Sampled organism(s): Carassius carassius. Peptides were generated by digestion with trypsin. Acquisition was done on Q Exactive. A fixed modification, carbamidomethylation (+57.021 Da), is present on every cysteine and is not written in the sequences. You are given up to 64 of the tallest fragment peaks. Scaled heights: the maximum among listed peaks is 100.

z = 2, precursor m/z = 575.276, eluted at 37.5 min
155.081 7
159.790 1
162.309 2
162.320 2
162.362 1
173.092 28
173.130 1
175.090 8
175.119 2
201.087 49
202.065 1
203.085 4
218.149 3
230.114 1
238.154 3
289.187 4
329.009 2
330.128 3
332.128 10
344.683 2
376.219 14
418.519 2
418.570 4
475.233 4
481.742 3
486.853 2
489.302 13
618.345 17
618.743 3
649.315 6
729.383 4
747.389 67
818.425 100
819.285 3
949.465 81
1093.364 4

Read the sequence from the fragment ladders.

The precursor, m/z 575.276 with charge state 2+, has neutral mass 1148.537 Da.

Starting from water plus a proton (19.018), the y series reads from the C-terminus:
y2 218.149: +199.131 = tentatively A + K, order unknown
y3 289.187: +71.038 = A
y4 376.219: +87.032 = S
y5 489.302: +113.083 = L/I
y6 618.345: +129.043 = E
y7 747.389: +129.044 = E
y8 818.425: +71.036 = A
y9 949.465: +131.040 = M
From the last y ion to the whole peptide (MH+): 200.08 = tentatively A + E, order unknown

b series | from N-terminus | start H+ (1.007):
b2 201.087: +200.080 = tentatively A + E, order unknown
b3 332.128: +131.041 = M

These singly charged ions give only part of the sequence: <gap 200.080>MAEELSA<gap 199.131>. Each L may be isoleucine.

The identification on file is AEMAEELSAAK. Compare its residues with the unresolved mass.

200.080 Da is AE, whose residues add up to 200.080.
199.131 Da is AK, whose residues add up to 199.132.
The peptide's calculated mass is 1148.538 Da.

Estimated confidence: very high
Annotation:
* 173.092 = a2
* 175.090 = internal-MA-CO
* 201.087 = b2
* 203.085 = internal-MA
* 218.149 = y2
* 230.114 = internal-SAA
* 289.187 = y3
* 330.128 = internal-AEE
* 332.128 = b3
* 376.219 = y4
* 475.233 = y9^2
* 489.302 = y5
* 618.345 = y6
* 729.383 = y7-H2O
* 747.389 = y7
* 818.425 = y8
* 949.465 = y9